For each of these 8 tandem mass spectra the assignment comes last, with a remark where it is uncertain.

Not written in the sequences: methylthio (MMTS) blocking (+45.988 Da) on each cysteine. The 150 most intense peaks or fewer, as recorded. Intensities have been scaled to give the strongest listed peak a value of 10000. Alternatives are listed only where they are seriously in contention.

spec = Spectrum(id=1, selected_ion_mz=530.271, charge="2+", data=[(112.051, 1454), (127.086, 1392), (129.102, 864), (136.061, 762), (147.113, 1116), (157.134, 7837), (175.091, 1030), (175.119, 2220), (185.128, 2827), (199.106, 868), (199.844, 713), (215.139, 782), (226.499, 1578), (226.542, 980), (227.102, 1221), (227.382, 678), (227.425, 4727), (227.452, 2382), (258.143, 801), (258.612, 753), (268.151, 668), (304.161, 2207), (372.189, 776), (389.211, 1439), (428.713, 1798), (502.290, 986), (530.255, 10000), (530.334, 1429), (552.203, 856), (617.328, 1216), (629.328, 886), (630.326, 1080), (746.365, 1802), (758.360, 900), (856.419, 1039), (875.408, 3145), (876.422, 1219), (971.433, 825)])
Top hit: ALEEDLNQK
Posterior probability: 95%
Modifications: none
Monoisotopic mass: 1058.5244 Da
Source protein: Serine/threonine-protein kinase 10 (STK10, O94804)
Position in protein: 923-931
Neutral mass: 1058.527 Da
Marked peaks:
ion	m/z
y1-H2O	129.102
y1	147.113
a2	157.134
b2	185.128
y2-NH3	258.143
y3-NH3	372.189
y3	389.211
y4	502.290
y5	617.328
y6	746.365
y7	875.408

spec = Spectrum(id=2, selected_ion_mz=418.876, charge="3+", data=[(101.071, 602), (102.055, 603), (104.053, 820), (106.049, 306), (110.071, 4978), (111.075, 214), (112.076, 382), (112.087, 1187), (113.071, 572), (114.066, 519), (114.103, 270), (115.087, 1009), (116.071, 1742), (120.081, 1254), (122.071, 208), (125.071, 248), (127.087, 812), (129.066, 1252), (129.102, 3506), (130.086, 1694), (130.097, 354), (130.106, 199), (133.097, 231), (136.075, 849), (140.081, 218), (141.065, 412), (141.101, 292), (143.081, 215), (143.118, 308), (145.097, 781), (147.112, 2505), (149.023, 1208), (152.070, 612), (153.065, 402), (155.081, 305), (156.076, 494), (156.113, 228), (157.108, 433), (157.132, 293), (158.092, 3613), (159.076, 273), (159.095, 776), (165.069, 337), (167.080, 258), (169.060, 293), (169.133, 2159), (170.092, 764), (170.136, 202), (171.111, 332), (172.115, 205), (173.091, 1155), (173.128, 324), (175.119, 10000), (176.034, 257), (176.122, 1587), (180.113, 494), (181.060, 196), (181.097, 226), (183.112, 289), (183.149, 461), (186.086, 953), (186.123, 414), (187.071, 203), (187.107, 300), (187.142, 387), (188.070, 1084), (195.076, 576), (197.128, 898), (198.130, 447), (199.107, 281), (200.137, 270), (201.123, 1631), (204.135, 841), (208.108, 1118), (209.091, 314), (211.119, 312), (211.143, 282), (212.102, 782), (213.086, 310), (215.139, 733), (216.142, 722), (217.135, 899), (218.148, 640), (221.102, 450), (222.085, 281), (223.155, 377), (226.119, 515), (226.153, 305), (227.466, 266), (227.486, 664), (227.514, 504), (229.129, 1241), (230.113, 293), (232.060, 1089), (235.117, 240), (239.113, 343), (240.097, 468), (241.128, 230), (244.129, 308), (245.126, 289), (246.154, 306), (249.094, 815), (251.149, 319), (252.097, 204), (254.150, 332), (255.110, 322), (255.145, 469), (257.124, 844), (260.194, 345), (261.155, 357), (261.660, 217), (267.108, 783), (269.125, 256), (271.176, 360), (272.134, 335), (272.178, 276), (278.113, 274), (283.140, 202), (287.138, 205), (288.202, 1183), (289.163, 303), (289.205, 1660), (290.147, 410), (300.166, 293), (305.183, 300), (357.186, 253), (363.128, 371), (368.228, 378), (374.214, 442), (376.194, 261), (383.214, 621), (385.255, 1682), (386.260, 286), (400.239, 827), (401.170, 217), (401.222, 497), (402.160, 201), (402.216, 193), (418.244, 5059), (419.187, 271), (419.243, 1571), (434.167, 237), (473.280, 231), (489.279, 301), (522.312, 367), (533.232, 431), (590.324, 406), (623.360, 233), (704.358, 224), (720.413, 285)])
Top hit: no peptide assigned
Neutral mass: 1253.606 Da

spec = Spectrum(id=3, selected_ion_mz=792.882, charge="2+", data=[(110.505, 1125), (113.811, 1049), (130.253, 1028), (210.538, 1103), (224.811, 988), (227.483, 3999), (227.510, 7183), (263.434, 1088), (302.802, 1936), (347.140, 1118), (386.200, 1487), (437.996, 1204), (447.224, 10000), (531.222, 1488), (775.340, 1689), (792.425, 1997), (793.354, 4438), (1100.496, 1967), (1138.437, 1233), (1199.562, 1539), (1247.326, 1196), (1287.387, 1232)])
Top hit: ATNVVMNYSEIESK
Posterior probability: 60%
Not ruled out: something else (40%)
Neutral mass: 1583.749 Da
Marked peaks:
ion	m/z
b4	386.200
y9	1100.496
y10	1199.562

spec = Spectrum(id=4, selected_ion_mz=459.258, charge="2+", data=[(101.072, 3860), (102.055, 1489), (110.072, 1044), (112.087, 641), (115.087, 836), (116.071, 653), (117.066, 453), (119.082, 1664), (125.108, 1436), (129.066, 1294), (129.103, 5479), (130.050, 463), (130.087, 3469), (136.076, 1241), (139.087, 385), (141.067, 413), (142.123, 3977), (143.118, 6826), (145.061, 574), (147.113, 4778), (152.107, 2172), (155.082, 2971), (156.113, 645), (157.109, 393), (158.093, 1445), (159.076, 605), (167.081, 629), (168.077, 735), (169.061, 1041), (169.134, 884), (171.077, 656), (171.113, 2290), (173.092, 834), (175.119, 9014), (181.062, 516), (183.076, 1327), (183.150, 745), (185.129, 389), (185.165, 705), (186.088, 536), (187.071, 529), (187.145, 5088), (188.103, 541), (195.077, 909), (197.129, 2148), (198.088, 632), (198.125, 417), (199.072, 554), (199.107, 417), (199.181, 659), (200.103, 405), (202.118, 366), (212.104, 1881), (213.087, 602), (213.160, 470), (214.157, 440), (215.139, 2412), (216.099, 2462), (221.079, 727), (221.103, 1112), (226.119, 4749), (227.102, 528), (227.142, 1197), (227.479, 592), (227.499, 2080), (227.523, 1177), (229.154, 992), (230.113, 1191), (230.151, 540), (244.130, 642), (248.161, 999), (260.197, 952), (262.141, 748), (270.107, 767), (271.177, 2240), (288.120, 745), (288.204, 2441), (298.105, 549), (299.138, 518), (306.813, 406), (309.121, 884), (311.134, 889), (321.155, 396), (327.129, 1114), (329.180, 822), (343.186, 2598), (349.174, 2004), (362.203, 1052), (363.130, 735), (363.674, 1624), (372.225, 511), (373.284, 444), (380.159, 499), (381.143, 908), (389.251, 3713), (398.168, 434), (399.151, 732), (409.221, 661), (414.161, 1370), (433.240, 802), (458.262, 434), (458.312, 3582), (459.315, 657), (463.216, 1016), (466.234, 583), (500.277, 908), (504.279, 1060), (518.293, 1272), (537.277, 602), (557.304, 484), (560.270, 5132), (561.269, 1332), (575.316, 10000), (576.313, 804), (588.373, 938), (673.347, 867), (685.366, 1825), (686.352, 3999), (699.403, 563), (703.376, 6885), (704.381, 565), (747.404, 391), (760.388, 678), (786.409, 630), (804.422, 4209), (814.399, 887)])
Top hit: LTQGETLR
Posterior probability: 99%
Modifications: none
Monoisotopic mass: 916.4978 Da
Source protein: Delta(24)-sterol reductase (DHCR24, Q15392)
Position in protein: 368-375
Neutral mass: 916.501 Da
Marked peaks:
ion	m/z
imm(Q)	101.072
imm(E)	102.055
imm(R-NH3)	112.087
y1-H2O	157.109
y1-NH3	158.093
y1	175.119
a2	187.145
b2-H2O	197.129
b2	215.139
internal-GET-H2O	270.107
y2-NH3	271.177
internal-GET	288.120
y2	288.204
y6-H2O++	343.186
y3-NH3	372.225
y3	389.251
y4	518.293
y5-H2O	557.304
y5	575.316
y6-H2O	685.366
y6-NH3	686.352
y6	703.376
y6 iso1	704.381
y7-H2O	786.409
y7	804.422

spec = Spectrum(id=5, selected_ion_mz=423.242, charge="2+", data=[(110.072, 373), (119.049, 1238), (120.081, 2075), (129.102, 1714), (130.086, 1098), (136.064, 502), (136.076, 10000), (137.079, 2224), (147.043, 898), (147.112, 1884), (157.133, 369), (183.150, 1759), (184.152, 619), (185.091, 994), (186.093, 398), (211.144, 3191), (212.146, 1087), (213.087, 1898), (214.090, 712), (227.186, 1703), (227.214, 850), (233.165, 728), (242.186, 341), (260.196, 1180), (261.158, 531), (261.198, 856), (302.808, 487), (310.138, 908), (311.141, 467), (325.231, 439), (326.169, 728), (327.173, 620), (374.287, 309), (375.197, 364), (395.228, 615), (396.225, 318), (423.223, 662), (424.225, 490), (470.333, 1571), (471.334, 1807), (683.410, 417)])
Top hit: unassigned
Neutral mass: 844.469 Da

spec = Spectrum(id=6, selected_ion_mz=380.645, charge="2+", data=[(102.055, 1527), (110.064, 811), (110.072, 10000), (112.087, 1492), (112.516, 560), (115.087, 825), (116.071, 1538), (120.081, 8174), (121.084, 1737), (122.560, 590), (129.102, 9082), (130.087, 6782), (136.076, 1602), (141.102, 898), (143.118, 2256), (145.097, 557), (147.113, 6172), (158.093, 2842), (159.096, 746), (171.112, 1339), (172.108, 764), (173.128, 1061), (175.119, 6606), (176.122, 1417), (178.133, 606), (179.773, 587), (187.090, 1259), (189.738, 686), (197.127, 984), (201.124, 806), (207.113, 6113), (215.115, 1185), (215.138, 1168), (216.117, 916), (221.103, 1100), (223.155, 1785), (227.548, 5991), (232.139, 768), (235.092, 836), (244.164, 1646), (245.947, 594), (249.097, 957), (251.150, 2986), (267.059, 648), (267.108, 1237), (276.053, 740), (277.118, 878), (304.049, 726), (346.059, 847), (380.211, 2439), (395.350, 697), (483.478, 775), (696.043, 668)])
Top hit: unidentified
Neutral mass: 759.275 Da

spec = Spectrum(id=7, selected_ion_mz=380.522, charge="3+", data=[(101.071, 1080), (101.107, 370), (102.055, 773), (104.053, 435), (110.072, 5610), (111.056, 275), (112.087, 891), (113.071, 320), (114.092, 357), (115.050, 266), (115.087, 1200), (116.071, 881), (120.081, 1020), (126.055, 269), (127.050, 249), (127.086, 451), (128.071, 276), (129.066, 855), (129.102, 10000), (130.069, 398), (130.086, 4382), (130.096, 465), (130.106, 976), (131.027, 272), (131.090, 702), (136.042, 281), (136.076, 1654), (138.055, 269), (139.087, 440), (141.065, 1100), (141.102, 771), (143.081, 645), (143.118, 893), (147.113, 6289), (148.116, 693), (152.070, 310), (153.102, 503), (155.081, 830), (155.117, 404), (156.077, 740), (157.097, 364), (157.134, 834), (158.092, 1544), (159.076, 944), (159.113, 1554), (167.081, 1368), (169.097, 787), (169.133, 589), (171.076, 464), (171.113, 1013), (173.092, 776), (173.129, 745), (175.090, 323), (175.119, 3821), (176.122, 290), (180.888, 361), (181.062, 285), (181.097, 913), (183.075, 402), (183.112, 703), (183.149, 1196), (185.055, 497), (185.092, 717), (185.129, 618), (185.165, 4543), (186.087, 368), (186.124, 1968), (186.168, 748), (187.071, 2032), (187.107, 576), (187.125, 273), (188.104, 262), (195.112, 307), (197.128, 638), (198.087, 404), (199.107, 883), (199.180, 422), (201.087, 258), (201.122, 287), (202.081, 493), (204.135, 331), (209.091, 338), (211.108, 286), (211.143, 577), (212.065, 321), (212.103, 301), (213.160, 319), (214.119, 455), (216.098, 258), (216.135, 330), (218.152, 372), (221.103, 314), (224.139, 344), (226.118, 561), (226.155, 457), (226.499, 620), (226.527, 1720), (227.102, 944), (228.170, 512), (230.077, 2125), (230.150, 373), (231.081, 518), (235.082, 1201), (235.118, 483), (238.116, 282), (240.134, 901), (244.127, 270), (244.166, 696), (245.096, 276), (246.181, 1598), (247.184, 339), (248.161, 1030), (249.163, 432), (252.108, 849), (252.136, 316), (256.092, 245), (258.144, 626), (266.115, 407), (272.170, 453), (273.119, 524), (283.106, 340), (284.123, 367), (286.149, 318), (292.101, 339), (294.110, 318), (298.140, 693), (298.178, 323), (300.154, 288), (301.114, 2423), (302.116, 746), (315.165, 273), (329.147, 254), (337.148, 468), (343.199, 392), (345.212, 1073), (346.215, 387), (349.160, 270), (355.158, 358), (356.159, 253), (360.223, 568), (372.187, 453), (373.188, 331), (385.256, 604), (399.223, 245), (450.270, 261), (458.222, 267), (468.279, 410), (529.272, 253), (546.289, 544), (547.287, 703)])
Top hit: unknown
Neutral mass: 1138.544 Da

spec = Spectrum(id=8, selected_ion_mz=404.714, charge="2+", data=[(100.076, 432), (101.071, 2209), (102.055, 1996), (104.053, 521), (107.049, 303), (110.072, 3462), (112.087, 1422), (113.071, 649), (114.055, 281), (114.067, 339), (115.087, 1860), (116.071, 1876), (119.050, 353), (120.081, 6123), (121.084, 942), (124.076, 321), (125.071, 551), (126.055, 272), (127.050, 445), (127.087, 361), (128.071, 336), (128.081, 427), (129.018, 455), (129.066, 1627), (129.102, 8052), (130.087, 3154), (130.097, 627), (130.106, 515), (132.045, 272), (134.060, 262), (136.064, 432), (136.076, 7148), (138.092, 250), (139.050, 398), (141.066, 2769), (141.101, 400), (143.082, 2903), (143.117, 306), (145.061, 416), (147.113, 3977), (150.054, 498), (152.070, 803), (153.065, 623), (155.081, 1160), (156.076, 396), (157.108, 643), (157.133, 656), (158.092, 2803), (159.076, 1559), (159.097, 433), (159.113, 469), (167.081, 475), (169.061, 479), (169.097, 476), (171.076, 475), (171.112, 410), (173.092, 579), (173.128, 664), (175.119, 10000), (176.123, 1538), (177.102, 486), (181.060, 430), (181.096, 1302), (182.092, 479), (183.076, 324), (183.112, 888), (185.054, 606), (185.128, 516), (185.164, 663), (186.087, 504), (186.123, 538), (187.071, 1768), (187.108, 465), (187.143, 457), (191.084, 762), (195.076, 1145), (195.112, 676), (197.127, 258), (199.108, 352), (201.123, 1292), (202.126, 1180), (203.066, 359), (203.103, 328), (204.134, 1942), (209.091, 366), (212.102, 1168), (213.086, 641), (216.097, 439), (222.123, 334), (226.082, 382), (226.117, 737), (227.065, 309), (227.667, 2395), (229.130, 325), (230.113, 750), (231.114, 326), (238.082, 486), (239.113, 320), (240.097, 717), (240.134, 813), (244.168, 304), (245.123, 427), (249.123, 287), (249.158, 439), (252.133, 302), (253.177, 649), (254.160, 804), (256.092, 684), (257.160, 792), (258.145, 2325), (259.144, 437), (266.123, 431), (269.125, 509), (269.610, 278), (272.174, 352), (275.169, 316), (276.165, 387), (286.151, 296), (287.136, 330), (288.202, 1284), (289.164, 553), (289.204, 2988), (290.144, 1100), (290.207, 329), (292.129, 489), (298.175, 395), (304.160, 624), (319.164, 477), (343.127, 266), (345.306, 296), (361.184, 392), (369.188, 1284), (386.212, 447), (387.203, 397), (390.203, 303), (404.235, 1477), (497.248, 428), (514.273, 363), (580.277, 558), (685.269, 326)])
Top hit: unidentified
Neutral mass: 807.413 Da

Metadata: Species of origin: Homo sapiens. Experimental condition: strain: HEK293T; material: whole-cell lysate; extract: none (whole-cell digest); pool: Control-PEROXO and HA-PEROXO cells combined, high pH fractionated. Protein digestion was performed with trypsin. Data were collected on Q Exactive HF-X.